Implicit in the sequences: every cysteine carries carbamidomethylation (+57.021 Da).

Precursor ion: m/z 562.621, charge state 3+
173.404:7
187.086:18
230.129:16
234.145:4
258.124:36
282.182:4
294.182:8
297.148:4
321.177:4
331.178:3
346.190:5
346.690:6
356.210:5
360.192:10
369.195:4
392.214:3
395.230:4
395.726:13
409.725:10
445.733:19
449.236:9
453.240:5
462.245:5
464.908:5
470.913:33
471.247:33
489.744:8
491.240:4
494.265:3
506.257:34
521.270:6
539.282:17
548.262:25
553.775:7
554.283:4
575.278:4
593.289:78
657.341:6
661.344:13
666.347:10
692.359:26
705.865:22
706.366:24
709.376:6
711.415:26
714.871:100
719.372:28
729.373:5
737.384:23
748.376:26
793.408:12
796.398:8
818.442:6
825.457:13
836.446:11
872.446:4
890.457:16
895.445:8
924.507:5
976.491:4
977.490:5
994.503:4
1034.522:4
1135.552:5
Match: AWPPVTGSPTVSGGASSK
Reliability: 99%
PTMs: none
Formula: C74H116N20O25
Calculated mass: 1684.8420 Da
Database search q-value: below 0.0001
Protein match: Lipoprotein with Yx(FWY)xxD motif (FEAC_16380, A0A0D8FTF1)
Observed mass: 1684.841 Da
Order taken from the database: A1-W2, P4-V5, S17-K18
Assignments:
  234.145 y2 +SK
  321.177 y3 +S
  392.214 y4 +A
  449.236 y5 +G
  506.257 y6 +G
  593.289 y7 +S
  297.148 y7(2+)
  692.359 y8 +V
  793.408 y9 +T
  890.457 y10 +P
  445.733 y10(2+)
  977.490 y11 +S
  1034.522 y12 +G
  1135.552 y13 +T
  666.347 y15(2+) +PV
  714.871 y16(2+) +P
  258.124 b2 +AW
  796.398 b8
  994.503 b10 +PT
  575.278 y7-H2O
  872.446 y10-H2O
  657.341 y15-H2O(2+)
  705.865 y16-H2O(2+)
  976.491 b10-H2O
  230.129 a2
  294.182 PPV internal
  395.230 PPVT internal
  539.282 PPVTGS internal
  706.366 y16-H2O(2+) 13C

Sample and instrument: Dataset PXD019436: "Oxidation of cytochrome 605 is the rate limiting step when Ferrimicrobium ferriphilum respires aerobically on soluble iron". Sample species: Ferrimicrobium acidiphilum DSM 19497. Conditions of this sample: strain: DSM 19497; material: cells. Proteins were digested with trypsin. The peptide ions were fragmented by HCD; the mass spectrometer was Orbitrap Fusion.